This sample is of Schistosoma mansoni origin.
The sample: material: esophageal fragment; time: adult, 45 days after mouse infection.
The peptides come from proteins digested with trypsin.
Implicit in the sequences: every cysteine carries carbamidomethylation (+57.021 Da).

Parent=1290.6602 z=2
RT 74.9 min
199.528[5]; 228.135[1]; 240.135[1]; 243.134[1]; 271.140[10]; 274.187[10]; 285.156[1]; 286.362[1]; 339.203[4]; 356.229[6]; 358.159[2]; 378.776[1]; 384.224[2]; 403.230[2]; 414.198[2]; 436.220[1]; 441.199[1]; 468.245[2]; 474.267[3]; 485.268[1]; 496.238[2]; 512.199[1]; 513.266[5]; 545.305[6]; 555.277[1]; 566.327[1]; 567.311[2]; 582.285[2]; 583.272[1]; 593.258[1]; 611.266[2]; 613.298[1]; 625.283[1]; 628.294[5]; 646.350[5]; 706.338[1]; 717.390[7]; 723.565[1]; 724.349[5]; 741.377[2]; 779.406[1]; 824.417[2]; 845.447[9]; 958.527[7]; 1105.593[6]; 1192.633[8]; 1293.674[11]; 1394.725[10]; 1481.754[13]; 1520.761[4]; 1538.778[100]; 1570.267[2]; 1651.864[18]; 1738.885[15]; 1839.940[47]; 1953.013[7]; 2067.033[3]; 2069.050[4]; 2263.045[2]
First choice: VGNIEDITSIGSTTSFLQATAAEVR
Match probability: 0.99
Competing matches: nothing close
Calculated monoisotopic mass: 2579.3079 Da
Error: -0.8 ppm
Explained intensity: 89%
Precursor neutral mass: 2579.306 Da
Order not fixed by the main ion series: V1-N3, V24-R25
Peak identities: y2+ (274.187), y3+ (403.230), y4+ (474.267), y5+ (545.305), y6+ (646.350), y7+ (717.390), y8+ (845.447), y9+ (958.527), y10+ (1105.593), y11+ (1192.633), y12+ (1293.674), y13+ (1394.725), y14+ (1481.754), y15+ (1538.778), y16+ (1651.864), y17+ (1738.885), y18+ (1839.940), y19+ (1953.013), b3+ (271.140), b4+ (384.224), b5+ (513.266), b6+ (628.294), b7+ (741.377), y15-H2O+ (1520.761), b5-NH3+ (496.238), b6-NH3+ (611.266), b7-NH3+ (724.349), b8-H2O+ (824.417), a4+ (356.229), a5+ (485.268), int. NI (228.135), int. IE (243.134), int. GNI (285.156), int. IED (358.159), int. GNIE (414.198)